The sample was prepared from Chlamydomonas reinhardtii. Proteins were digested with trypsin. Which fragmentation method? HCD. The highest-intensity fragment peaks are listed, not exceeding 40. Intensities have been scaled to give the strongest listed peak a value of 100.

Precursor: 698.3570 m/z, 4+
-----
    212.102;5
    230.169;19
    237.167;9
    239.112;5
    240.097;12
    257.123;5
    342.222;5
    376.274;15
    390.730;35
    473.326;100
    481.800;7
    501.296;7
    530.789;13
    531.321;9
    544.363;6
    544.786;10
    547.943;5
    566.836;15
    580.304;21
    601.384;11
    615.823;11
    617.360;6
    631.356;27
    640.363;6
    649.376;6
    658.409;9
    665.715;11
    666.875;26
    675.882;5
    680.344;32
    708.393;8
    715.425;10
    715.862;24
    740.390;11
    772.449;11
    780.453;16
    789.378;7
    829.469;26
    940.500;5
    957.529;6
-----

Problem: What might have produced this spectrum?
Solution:
1. [TMT6plex]-DRPIS[Phospho]PLAAEAM[Oxidation]QQQGGGGGAPK[TMT6plex] | 99%

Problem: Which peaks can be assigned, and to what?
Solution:
cleaved tag	230.169
y2^2	237.167
int(QQ)	257.123
y1	376.274
b5-H3PO4^2	390.730
y2	473.326
b2	501.296
b8-H3PO4^2	531.321
y3	544.363
b7^2	544.786
b9-H3PO4^2	566.836
b8^2	580.304
y4	601.384
b9^2	615.823
b10-H3PO4^2	631.356
y5	658.409
b11-H3PO4^2	666.875
b10^2	680.344
y6	715.425
b11^2	715.862
b12-H3PO4^2	740.390
y7	772.449
b5-H3PO4	780.453
b12^2	789.378
y8	829.469
y9-NH3	940.500
y9	957.529

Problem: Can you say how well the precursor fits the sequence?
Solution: The error is +1.9 ppm, given a calculated m/z of 698.3557.

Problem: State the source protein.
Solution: Protein kinase domain-containing protein (CHLRE_17g700133v5, A0A2K3CNV4), residues 680 to 702.

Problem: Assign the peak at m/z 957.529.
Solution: The m/z 957.529 peak is y9, meaning the last 9 residues (QGGGGGAPK), charge 1+.

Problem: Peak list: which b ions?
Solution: b2, b7, b8, b9, b10, b11 and b12.